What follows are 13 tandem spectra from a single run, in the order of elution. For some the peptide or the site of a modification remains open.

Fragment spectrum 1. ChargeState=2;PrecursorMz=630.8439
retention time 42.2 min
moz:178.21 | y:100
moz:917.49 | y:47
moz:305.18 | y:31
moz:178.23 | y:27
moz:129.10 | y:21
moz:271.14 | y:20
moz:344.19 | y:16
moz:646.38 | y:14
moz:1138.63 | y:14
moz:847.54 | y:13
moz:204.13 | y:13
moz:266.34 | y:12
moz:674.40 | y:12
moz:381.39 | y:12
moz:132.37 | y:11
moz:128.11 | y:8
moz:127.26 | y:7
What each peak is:
m/z 204.13: y2 +GK
m/z 305.18: y3 +T
m/z 646.38: y6 +VEI
m/z 917.49: y9 +DGV
m/z 344.19: b2 +TK[GG]
m/z 129.10: y1-H2O
Possible sequences:
1. TK[GG]DGVVEITGK (90%)
Formula: C53H93N15O20; Measured neutral mass: 1259.673 Da

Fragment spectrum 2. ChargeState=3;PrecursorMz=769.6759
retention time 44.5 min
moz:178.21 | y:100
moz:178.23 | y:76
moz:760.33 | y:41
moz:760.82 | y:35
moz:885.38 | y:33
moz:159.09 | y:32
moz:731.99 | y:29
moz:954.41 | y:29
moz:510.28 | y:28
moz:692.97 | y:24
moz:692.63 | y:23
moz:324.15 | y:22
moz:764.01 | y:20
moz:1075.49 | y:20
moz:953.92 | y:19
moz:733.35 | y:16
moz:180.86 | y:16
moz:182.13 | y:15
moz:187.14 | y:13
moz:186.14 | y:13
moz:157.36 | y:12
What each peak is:
m/z 733.35: y5
m/z 760.33: y12²⁺
m/z 885.38: y14²⁺ +SY
m/z 953.92: y15²⁺ +H
m/z 187.14: a2
m/z 764.01: parent-NH3³⁺
m/z 159.09: Imm-W
Possible sequences:
1. LTWHSYPSEDDDKKDDK[GG]N (40%)
2. LTWHSYPSEDDDKK[GG]DDKN (15%)
These differ only in where the modification sits.
Measured neutral mass: 2306.006 Da

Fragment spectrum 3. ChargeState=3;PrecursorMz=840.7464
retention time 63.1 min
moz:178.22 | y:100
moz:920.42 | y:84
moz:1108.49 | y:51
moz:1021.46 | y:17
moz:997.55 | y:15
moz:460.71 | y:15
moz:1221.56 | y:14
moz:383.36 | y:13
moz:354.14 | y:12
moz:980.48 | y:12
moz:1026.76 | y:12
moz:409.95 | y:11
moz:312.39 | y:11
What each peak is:
m/z 920.42: y9
m/z 460.71: y9²⁺
m/z 1021.46: y10 +T
m/z 1108.49: y11 +S
m/z 1221.56: y12 +L
m/z 354.14: b4-H2O
Possible sequences:
1. ENAGAAEK[GG]SITILSTPEGTSAAC[Carbamidomethyl]K (60%)
Measured neutral mass: 2519.217 Da

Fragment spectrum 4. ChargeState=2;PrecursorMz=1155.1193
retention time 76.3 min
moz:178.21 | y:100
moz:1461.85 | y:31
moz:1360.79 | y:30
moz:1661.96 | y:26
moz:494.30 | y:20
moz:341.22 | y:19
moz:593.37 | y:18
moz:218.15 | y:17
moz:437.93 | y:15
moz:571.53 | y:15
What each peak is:
m/z 218.15: y2 +AK
m/z 494.30: y4 +LY
m/z 593.37: y5 +V
m/z 1360.79: y11
m/z 1461.85: y12 +T
m/z 341.22: b3 +VIQ
Possible sequences:
1. VIQC[Carbamidomethyl]FAETGQVQK[GG]IVLYAK (90%)
Formula: C104H169N27O30S; Measured neutral mass: 2308.224 Da

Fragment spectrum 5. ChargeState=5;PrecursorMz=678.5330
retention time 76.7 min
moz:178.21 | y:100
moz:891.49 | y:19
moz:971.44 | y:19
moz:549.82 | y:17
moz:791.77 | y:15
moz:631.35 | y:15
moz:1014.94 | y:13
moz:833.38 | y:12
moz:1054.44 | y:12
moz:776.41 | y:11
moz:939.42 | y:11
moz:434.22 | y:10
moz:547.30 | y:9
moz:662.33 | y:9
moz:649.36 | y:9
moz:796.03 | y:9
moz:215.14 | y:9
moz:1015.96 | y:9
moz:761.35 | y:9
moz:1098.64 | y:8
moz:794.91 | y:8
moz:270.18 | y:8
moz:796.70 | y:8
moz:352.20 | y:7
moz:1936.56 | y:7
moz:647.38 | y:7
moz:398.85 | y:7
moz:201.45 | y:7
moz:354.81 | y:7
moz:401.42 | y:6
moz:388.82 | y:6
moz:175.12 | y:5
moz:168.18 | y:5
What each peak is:
m/z 175.12: y1 +R
m/z 434.22: y3 +VC[Carbamidomethyl]
m/z 547.30: y4 +I
m/z 662.33: y5 +D
m/z 761.35: y12²⁺
m/z 971.44: y15²⁺ +PC[Carbamidomethyl]Y
m/z 1014.94: y16²⁺ +S
m/z 833.38: y20³⁺
m/z 352.20: b3 +HLT
m/z 649.36: b6 +PVT
m/z 891.49: b8 +LE
m/z 631.35: b6-H2O
Possible sequences:
1. HLTPVTLELGGK[GG]SPC[Carbamidomethyl]YIDKDC[Carbamidomethyl]DLDIVC[Carbamidomethyl]R (90%)
Formula: C144H234N40O48S3; Measured neutral mass: 3387.629 Da

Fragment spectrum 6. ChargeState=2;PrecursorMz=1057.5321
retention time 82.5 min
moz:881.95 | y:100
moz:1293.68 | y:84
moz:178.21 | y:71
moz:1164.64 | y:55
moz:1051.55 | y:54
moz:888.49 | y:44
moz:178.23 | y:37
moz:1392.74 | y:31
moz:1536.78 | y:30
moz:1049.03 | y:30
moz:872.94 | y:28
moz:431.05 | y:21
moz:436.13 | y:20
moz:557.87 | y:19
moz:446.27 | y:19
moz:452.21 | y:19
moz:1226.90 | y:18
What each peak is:
m/z 446.27: y4
m/z 888.49: y7 +AEK[GG]
m/z 1051.55: y8 +Y
m/z 1164.64: y9 +L
m/z 1293.68: y10 +E
m/z 1392.74: y11 +V
m/z 1536.78: y13 +GS
m/z 881.95: y15²⁺ +PE
m/z 872.94: y15-H2O²⁺
Possible sequences:
1. FGFPEGSVELYAEK[GG]VATR (90%)
Formula: C96H144N24O30; Measured neutral mass: 2113.050 Da

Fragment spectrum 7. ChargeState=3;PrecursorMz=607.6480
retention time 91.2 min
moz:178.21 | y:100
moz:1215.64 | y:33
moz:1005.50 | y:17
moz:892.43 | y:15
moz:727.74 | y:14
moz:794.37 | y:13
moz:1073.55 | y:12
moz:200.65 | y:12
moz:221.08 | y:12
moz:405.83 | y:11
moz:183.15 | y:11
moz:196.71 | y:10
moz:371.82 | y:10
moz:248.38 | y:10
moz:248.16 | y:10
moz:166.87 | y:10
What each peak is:
m/z 892.43: y6
m/z 1005.50: y7 +L
m/z 1215.64: y9 +PI
Possible sequences:
1. FDMIVPILEK[GG]MQDK (55%)
Measured neutral mass: 1819.922 Da

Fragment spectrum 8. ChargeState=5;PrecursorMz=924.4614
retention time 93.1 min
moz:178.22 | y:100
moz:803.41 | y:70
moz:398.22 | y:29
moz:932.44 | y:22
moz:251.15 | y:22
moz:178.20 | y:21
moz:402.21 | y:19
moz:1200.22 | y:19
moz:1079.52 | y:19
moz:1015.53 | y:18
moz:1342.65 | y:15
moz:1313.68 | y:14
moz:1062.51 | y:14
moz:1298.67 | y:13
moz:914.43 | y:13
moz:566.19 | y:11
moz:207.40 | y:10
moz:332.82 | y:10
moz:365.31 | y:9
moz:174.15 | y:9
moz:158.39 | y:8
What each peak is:
m/z 803.41: y7
m/z 402.21: y7²⁺
m/z 932.44: y8 +E
m/z 1079.52: y9 +F
m/z 251.15: b2 +IH
m/z 398.22: b3 +F
m/z 914.43: y8-H2O
m/z 1015.53: y9-CH4SO
Possible sequences:
1. IHFPLATYAPVISAEK[GG]AYHEQLSVAEITNAC[Carbamidomethyl]FEPANQM[Oxidation]VK (60%)
Measured neutral mass: 4617.271 Da

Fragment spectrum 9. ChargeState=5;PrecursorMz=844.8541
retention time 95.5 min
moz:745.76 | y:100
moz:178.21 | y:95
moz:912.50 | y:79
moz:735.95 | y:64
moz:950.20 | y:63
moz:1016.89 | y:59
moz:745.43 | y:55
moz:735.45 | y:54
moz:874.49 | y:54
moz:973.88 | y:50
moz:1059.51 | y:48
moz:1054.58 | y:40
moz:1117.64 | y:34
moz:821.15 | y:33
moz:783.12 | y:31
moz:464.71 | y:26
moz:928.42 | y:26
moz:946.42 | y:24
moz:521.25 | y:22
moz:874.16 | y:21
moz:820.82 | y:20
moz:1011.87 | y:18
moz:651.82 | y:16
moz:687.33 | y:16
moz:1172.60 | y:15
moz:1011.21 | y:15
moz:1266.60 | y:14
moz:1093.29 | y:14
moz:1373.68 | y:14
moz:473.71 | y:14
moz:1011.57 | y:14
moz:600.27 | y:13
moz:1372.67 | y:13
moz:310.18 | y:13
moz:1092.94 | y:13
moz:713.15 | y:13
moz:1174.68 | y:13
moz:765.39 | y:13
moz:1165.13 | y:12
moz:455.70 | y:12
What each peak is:
m/z 310.18: y2 +YK
m/z 735.45: y12²⁺
m/z 1117.64: y19²⁺
m/z 745.43: y19³⁺
m/z 783.12: y20³⁺ +L
m/z 820.82: y21³⁺ +I
m/z 874.16: y22³⁺ +C[Carbamidomethyl]
m/z 912.50: y23³⁺ +D
m/z 950.20: y24³⁺ +L
m/z 973.88: y25³⁺ +A
m/z 1016.89: y26³⁺ +E
m/z 1054.58: y27³⁺ +L
m/z 600.27: b5
m/z 946.42: b9
m/z 473.71: b9²⁺
m/z 1059.51: b10 +L
m/z 1172.60: b11 +L
m/z 1372.67: b13 +EA
m/z 464.71: b9-H2O²⁺
m/z 521.25: b10-H2O²⁺
m/z 735.95: y12²⁺ 13C
m/z 745.76: y19³⁺ 13C
m/z 821.15: y21³⁺ 13C
m/z 874.49: y22³⁺ 13C
m/z 1373.68: b13 13C
Possible sequences:
1. K[GG]DGNASGTTLLEALDC[Carbamidomethyl]ILPPTRPTDKPLRLPLQDVYK (90%)
Formula: C185H307N51O59S; Measured neutral mass: 4219.234 Da

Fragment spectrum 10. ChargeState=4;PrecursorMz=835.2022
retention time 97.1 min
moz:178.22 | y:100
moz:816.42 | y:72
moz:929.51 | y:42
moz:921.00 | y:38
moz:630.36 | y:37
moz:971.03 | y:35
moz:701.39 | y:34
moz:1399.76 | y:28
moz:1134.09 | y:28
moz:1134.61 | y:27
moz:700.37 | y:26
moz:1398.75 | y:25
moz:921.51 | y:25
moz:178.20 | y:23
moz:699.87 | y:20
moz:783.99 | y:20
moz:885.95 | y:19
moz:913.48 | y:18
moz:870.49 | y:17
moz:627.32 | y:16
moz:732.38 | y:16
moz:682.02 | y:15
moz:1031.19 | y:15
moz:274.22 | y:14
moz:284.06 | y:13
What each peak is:
m/z 630.36: y6
m/z 701.39: y7 +A
m/z 816.42: y8 +D
m/z 929.51: y9 +I
m/z 870.49: y16²⁺
m/z 921.00: y17²⁺ +T
m/z 1134.09: y22²⁺
m/z 1398.75: b13
m/z 699.87: b13²⁺
m/z 700.37: b13²⁺ 13C
m/z 1399.76: b13 13C
Possible sequences:
1. DKYPNLQVIGGNVVTAAQAK[GG]NLIDAGVDALR (85%)
2. DK[GG]YPNLQVIGGNVVTAAQAKNLIDAGVDALR (5%)
These differ only in where the modification sits.
Formula: C145H241N43O47; Measured neutral mass: 3336.780 Da

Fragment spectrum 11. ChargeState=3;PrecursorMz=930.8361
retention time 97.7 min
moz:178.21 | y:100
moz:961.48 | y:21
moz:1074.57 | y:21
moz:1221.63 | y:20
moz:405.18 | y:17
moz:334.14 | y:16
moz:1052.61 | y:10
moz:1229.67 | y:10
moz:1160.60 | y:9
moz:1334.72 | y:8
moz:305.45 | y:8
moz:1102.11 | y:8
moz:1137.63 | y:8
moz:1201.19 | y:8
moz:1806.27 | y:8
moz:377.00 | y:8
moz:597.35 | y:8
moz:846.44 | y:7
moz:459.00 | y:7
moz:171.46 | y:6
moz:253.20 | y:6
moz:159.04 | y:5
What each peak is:
m/z 961.48: y9
m/z 1074.57: y10 +I
m/z 1221.63: y11 +F
m/z 1334.72: y12 +I
m/z 334.14: b3 +DAF
m/z 405.18: b4 +A
m/z 846.44: b8
Possible sequences:
1. DAFALAKEK[GG]APSIIFIDELDAIGTK (70%)
2. DAFALAK[GG]EKAPSIIFIDELDAIGTK (15%)
These differ only in where the modification sits.
Measured neutral mass: 2789.486 Da

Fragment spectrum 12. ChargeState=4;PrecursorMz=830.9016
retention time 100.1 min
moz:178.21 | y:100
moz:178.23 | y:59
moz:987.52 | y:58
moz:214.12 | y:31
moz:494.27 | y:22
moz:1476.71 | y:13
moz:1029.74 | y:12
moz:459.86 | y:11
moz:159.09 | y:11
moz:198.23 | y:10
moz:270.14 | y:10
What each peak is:
m/z 987.52: y7
m/z 494.27: y7²⁺
m/z 214.12: b2 +VN
m/z 159.09: Imm-W
Possible sequences:
1. VNLFTDFDKYMTISDEWDIPEK[GG]QPFK (45%)
2. VNLFTDFDKYMTISDEWDIPEKQPFK[GG] (15%)
These differ only in where the modification sits.
Measured neutral mass: 3319.577 Da

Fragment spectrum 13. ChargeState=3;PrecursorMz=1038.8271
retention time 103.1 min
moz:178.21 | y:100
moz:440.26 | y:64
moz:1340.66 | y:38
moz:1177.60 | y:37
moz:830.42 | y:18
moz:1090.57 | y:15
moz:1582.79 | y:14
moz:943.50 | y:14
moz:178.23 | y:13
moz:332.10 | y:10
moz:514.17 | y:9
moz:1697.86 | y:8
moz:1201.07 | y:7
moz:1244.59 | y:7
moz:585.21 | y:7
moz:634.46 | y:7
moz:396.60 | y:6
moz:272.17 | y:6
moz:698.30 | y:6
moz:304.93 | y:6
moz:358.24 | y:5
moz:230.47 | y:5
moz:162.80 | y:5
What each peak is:
m/z 272.17: y2 +PR
m/z 440.26: y4 +PA
m/z 830.42: y7 +QFD
m/z 943.50: y8 +L
m/z 1090.57: y9 +F
m/z 1177.60: y10 +S
m/z 1340.66: y11 +Y
m/z 1582.79: y12 +K[GG]
m/z 332.10: b3 +C[Carbamidomethyl]GN
m/z 514.17: b5-NH3
m/z 585.21: b6-NH3
m/z 698.30: b7-NH3
Possible sequences:
1. C[Carbamidomethyl]GNQAAIMELDDTLK[GG]YSFLQFDPAPR (90%)
Formula: C136H208N36O44S2; Measured neutral mass: 3113.459 Da

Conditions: The sample comes from Homo sapiens. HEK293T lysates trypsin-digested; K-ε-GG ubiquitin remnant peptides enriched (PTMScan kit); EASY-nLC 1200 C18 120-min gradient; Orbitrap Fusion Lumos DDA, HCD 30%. Recorded for this sample: strain: HEK293T; material: cells; genotype: mysterin RING finger and ATPase mutant (H4014N/K2426A/K2775A) overexpression; extract: K-ε-GG ubiquitin remnant peptide enrichment. The digesting enzyme was trypsin. The instrument was Orbitrap Fusion Lumos, and the fragmentation method was HCD.